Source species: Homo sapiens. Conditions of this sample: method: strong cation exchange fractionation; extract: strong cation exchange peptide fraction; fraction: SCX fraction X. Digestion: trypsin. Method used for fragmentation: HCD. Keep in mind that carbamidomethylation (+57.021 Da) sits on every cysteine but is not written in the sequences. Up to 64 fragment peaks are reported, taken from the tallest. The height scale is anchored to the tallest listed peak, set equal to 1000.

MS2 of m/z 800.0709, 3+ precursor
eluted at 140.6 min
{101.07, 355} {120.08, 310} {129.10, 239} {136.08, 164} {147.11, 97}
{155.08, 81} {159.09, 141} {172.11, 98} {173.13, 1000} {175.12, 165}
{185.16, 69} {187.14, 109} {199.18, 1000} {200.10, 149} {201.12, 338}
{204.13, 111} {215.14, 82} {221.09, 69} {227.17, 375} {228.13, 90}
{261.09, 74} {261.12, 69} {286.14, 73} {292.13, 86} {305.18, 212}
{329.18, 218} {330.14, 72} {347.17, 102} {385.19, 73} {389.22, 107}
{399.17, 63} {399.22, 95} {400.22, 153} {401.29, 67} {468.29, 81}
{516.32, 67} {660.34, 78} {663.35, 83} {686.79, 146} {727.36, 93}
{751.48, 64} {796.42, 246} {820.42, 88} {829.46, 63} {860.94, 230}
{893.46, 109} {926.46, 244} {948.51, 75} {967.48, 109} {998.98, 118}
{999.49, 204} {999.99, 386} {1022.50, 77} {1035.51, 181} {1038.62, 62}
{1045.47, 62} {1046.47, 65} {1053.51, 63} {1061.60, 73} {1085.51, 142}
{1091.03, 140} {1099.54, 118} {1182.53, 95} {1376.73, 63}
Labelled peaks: y1 147.11, y2 204.13, y3 305.18, y7 820.42, y8 948.51, y9 1061.60, y12 1376.73, y15(2+) 796.42, y16(2+) 860.94, y17(2+) 926.46, y18(2+) 999.99, y19(2+) 1035.51, y20(2+) 1099.54, b2 201.12, b3 329.18, b4 400.22, y1-H2O 129.10, y20-NH3(2+) 1091.03, a2 173.13, int QA-CO 172.11, int QA 200.10, int VQ 228.13, int ME 261.09, int QAF 347.17, immonium Q 101.07, immonium F 120.08, immonium W 159.09
Suggested sequence: TVQAFMEGSASEVLKEWTVTGK [0.99]
Molecular formula: C106H168N26O35S | Mass error: +0.9 ppm | Protein's organism: Homo sapiens | Precursor neutral mass: 2397.191 Da
Probably co-isolated: IIGDPYKVQQACEMVM[Oxidation]DILR [z=3] - y1 175.12, b2 227.17, b4 399.22, y3 401.29, y4 516.32, y5 663.35, y7 893.46, y8 1022.50, y9 1182.53